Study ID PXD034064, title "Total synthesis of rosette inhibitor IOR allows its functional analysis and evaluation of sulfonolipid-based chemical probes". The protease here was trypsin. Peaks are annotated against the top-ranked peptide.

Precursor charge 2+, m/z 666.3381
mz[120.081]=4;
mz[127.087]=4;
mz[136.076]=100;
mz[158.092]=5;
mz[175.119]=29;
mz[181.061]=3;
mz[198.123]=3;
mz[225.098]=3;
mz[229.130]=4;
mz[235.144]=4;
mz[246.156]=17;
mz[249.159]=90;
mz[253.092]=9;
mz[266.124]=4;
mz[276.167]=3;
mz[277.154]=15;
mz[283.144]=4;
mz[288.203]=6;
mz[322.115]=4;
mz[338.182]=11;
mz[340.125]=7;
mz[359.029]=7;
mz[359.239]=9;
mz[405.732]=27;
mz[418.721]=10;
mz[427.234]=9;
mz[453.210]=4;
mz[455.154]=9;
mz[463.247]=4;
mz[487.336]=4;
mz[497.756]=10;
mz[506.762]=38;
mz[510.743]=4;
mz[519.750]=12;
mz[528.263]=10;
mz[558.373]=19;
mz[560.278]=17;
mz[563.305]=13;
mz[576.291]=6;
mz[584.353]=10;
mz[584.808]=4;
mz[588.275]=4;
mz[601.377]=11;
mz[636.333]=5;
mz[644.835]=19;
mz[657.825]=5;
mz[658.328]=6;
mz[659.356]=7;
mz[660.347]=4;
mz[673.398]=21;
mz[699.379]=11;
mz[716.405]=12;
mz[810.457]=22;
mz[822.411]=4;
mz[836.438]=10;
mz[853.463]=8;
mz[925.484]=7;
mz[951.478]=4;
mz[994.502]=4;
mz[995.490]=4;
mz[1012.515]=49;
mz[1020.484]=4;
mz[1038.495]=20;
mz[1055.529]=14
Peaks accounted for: -
Top hit: no reliable match